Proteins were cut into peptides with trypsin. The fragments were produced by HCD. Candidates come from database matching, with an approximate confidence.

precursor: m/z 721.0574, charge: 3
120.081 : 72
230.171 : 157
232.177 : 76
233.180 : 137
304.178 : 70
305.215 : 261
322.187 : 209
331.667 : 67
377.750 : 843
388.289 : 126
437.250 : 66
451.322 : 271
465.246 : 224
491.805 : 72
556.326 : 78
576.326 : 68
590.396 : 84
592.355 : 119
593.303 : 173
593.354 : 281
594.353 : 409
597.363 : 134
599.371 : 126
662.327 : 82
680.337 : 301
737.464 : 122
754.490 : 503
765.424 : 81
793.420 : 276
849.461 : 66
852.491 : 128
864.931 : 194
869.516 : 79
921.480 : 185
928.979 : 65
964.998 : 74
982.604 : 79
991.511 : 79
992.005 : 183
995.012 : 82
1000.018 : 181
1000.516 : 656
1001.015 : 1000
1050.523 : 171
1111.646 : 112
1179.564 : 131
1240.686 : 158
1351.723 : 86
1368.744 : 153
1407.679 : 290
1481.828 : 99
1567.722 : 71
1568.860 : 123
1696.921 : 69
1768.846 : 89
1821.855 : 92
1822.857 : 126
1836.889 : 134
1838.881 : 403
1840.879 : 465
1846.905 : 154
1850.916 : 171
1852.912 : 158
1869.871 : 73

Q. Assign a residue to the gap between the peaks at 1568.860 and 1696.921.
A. A gap of 128.061 fits glutamine (Q), residue mass 128.059.

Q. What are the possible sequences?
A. [TMTpro]-C[Carbamidomethyl]QSLQEELDFRK[TMTpro]
ID confidence: firm

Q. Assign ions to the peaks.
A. 120.081: immonium F | 304.178: int(FR) | 305.215: intact tag | 377.750: y3²⁺ | 437.250: a1 | 451.322: y1 | 465.246: b1 | 491.805: y5²⁺ | 556.326: y6²⁺ | 590.396: y2-NH3 | 593.303: b2 | 662.327: b3-H2O | 680.337: b3 | 737.464: y3-NH3 | 754.490: y3 | 765.424: a4 | 793.420: b4 | 852.491: y4-NH3 | 869.516: y4 | 921.480: b5 | 982.604: y5 | 1050.523: b6 | 1111.646: y6 | 1179.564: b7 | 1240.686: y7 | 1351.723: y8-NH3 | 1368.744: y8 | 1407.679: b9 | 1481.828: y9 | 1568.860: y10 | 1696.921: y11

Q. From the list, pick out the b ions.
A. b1, b2, b3, b4, b5, b6, b7 and b9.

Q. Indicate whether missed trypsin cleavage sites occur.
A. Yes, 1: after R11.

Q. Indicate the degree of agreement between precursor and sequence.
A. Theoretical m/z 721.0571; mass error +0.4 ppm.

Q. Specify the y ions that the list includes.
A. y1, y3, y4, y5, y6, y7, y8, y9, y10 and y11.